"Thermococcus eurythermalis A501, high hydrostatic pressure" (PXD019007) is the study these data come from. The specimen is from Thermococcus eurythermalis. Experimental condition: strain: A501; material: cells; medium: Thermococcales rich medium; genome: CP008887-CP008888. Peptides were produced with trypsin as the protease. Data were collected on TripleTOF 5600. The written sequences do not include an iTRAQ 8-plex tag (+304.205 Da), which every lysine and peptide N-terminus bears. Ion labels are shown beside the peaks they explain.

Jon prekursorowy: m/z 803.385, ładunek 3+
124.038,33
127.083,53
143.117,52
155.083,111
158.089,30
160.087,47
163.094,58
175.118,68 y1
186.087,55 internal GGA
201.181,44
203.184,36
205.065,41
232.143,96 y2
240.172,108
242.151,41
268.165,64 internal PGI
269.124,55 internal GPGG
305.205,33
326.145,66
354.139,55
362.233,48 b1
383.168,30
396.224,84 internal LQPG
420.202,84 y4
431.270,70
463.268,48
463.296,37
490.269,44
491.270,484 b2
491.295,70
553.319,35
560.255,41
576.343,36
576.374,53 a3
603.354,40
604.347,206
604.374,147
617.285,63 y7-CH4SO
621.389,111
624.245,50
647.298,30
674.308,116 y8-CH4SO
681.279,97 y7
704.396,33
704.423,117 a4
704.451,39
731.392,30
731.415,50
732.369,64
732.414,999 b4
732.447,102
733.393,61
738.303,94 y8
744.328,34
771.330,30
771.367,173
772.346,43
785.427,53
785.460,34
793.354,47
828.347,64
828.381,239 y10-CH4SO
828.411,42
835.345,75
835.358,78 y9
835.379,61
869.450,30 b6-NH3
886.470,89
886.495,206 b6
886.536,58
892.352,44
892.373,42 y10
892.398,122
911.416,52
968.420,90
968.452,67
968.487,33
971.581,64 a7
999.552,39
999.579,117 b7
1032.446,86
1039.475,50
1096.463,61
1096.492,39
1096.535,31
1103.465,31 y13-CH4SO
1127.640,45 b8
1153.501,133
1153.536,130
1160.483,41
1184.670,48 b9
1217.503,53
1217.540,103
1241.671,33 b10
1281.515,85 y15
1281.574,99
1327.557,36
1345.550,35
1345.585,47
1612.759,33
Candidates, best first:
#1 GELQPGIQGGAGM[Oxidation]GPGGGM[Oxidation]GMGR (strong, 95%)
Chemical formula: C90[13C]7H162N31[15N]O33S3
Theoretical neutral mass: 2407.1349 Da
Bond coverage: 15 of 22
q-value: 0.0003
Order taken from the database: L3-Q4, P5-G6, A11-M13, G17-M19, G20-M21